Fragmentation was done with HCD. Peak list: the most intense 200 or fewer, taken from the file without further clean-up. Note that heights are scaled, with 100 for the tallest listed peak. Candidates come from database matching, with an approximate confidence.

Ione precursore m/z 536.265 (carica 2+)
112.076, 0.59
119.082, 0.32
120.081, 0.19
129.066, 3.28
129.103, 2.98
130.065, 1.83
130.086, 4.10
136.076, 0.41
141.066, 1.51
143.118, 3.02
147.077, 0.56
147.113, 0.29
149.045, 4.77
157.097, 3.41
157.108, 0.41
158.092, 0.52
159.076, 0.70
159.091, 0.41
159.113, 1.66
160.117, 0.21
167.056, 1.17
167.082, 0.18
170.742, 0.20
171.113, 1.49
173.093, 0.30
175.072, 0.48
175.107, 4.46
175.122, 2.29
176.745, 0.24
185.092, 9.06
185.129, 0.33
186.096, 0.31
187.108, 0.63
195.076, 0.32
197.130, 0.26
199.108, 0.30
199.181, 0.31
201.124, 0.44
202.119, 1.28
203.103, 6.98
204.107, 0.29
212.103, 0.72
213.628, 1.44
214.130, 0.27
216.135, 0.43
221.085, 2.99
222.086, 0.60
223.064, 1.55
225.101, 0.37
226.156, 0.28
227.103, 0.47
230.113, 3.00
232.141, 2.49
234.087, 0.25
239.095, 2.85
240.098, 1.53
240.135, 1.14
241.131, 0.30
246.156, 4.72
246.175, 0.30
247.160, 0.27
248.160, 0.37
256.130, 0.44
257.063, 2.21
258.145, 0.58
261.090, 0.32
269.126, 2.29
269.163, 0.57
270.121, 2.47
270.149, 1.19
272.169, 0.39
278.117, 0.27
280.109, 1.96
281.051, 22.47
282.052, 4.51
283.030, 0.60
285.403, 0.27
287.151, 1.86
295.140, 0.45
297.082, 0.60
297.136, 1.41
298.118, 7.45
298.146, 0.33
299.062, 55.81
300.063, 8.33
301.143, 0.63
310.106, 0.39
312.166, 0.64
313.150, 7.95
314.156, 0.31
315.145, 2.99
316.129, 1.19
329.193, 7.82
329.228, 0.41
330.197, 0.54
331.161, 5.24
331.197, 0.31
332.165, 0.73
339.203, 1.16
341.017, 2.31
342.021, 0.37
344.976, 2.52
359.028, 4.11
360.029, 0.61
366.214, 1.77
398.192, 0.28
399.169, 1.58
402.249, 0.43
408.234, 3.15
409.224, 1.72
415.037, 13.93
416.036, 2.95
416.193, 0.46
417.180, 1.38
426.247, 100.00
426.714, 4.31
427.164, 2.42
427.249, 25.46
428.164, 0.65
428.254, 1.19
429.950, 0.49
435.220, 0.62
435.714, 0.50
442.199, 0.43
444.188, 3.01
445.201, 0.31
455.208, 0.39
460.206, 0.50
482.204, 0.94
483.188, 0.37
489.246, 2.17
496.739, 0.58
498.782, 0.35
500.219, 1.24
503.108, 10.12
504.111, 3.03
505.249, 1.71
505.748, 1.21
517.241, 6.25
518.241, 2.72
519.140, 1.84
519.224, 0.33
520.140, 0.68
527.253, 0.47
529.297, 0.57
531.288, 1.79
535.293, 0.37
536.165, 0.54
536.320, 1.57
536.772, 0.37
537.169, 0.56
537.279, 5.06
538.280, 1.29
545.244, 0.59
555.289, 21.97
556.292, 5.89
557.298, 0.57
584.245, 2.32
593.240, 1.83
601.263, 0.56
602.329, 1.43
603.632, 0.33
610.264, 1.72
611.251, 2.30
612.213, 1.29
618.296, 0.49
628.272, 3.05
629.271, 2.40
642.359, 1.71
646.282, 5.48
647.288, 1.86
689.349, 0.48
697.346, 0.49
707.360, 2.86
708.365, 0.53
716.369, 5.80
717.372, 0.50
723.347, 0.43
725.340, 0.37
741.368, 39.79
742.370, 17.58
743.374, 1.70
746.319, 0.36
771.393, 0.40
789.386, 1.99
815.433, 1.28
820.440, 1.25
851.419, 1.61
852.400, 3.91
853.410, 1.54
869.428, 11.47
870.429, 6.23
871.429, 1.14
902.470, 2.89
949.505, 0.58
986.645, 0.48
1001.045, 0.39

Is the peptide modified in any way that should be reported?
No, none to report.

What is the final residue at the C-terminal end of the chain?
R, that is, arginine.

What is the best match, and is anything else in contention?
TTQWEPPGR
ID confidence: confident, 99%

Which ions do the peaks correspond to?
426.247,y4
741.368,y6
427.249,y4 iso1
555.289,y5
742.370,y6 iso1
869.428,y7
185.092,b2-H2O
313.150,b3-H2O
329.193,y3
298.118,int. WE-H2O
203.103,b2
517.241,b4
870.429,y7 iso1
556.292,y5 iso1
646.282,b5
331.161,b3
175.107,a2
852.400,y7-NH3
408.234,y4-H2O
628.272,b5-H2O
444.188,int. QWE
230.113,int. TQ
315.145,int. QW
518.241,b4 iso1
232.141,y2
629.271,b5-H2O iso1
175.122,y1
489.246,a4
287.151,int. QW-CO
647.288,b5 iso1
409.224,y4-NH3
743.374,y6 iso2
851.419,y7-H2O
853.410,y7-NH3 iso1
213.628,y4 2+
202.119,int. TQ-CO
500.219,b4-NH3
316.129,int. WE
428.254,y4 iso2
871.429,y7 iso2
332.165,b3 iso1
212.103,int. TQ-H2O
312.166,y3-NH3
435.220,y7 2+
557.298,y5 iso2
330.197,y3 iso1
158.092,y1-NH3
227.103,int. EP
416.193,int. TQW
159.091,imm(W)
157.108,y1-H2O
186.096,b2-H2O iso1
314.156,b3-H2O iso1
199.108,int. EP-CO
204.107,b2 iso1
214.130,y2-H2O